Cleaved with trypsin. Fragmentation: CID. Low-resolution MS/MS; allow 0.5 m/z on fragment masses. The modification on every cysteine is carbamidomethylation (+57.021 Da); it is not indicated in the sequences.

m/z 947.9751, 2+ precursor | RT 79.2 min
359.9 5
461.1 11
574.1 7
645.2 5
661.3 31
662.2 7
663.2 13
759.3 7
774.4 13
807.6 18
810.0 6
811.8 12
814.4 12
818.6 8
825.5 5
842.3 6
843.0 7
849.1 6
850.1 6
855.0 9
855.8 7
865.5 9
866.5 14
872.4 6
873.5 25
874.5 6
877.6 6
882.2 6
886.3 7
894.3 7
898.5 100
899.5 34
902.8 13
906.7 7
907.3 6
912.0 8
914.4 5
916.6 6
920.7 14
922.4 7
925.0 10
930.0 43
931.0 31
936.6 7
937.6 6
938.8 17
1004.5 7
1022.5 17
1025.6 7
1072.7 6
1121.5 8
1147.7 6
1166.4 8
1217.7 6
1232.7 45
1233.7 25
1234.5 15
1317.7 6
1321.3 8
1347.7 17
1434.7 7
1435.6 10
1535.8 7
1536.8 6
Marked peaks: 461.1 -> y_4+ or b_4+ | 574.1 -> y_5+ | 645.2 -> b_6-H2O+ | 661.3 -> y_6+ | 662.2 -> y_6+ isotope | 663.2 -> b_6+ | 759.3 -> y_14-H2O++ | 774.4 -> y_7+ | 873.5 -> y_8+ | 874.5 -> y_8+ isotope | 938.8 -> parent-H2O++ | 1004.5 -> b_9-H2O+ | 1022.5 -> b_9+ | 1121.5 -> b_10+ | 1232.7 -> y_11+ | 1233.7 -> y_11+ isotope | 1347.7 -> y_12+ | 1535.8 -> y_14+ | 1536.8 -> y_14+ isotope
Assignment: DMLTSDPYVVLSLGEQK (99%)
PTMs: none; Chemical formula: C83H135N19O29S; Error: -2.0 ppm; Share of listed intensity explained: 34%; Observed mass: 1893.936 Da